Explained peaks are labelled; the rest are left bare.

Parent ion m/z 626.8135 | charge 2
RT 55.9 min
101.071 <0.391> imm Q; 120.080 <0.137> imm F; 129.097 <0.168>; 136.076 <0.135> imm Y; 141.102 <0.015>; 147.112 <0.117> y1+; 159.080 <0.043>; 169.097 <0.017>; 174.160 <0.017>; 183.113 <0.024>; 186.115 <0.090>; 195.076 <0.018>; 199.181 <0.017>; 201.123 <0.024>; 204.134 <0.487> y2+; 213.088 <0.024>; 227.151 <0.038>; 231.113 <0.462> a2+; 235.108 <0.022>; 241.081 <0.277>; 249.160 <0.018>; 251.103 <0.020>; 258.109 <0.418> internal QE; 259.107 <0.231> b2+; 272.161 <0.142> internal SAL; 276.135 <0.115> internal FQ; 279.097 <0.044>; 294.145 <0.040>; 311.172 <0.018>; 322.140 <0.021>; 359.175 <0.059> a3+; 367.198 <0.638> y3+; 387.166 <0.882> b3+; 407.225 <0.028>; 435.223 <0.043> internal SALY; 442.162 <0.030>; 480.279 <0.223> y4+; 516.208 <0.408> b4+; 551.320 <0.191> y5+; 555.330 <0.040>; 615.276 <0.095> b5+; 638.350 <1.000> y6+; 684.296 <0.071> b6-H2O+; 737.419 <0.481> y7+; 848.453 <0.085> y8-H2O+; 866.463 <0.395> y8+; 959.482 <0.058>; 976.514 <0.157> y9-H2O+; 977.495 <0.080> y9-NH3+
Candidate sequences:
1. [Gln->pyro-Glu]-QFQEVSALYGK (very strong, 99%)
Monoisotopic mass: 1251.6136 Da
Error: -0.9 ppm
Explained intensity: 87%
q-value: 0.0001
Neutral mass: 1251.612 Da

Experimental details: Digestion protease: trypsin.